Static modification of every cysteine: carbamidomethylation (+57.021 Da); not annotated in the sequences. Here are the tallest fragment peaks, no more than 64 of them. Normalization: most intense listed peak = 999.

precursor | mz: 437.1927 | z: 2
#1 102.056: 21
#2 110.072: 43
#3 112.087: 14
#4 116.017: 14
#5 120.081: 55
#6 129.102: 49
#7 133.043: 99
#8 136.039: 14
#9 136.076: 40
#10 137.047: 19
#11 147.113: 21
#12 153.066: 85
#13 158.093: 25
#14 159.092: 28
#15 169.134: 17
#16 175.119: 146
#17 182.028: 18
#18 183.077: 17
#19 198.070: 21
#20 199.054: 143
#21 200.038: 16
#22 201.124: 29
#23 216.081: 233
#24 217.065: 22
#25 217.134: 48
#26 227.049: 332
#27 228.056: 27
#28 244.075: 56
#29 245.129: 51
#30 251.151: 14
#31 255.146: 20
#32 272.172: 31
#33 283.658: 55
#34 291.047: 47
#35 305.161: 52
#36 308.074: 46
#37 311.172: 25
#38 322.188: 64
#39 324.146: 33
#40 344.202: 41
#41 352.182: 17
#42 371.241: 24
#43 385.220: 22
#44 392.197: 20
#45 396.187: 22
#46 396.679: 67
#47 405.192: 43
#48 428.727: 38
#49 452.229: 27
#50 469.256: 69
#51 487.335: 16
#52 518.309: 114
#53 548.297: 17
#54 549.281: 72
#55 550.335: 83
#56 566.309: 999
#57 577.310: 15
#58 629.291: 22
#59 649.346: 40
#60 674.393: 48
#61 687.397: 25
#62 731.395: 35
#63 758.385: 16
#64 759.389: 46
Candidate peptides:
  CM[Oxidation]PFFR	0.95
Elemental formula: C39H56N10O9S2
Matched intensity: 50%
Neutral mass: 872.371 Da
Order taken from the database: C1-M2
Assignments:
| m/z | ion |
|---|---|
| 175.119 | y1 +R |
| 322.188 | y2 +F |
| 469.256 | y3 +F |
| 566.309 | y4 +P |
| 283.658 | y4^2 |
| 308.074 | b2 +CM[Oxidation] |
| 158.093 | y1-NH3 |
| 305.161 | y2-NH3 |
| 452.229 | y3-NH3 |
| 548.297 | y4-H2O |
| 549.281 | y4-NH3 |
| 649.346 | y5-CH4SO |
| 244.075 | b2-CH4SO |
| 133.043 | a1 |
| 405.192 | precursor-CH4SO^2 |
| 217.134 | int PF-CO |
| 245.129 | int PF |
| 392.197 | int PFF |
| 112.087 | imm(R-NH3) |
| 120.081 | imm(F) |

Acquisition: Biological source: Homo sapiens. Recorded for this sample: material: stimulated saliva; extract: LysC and trypsin digest; method: nano-LC C18 reversed phase, Q Exactive HF, top12 DDA HCD. Enzyme: trypsin. Dissociation method: HCD.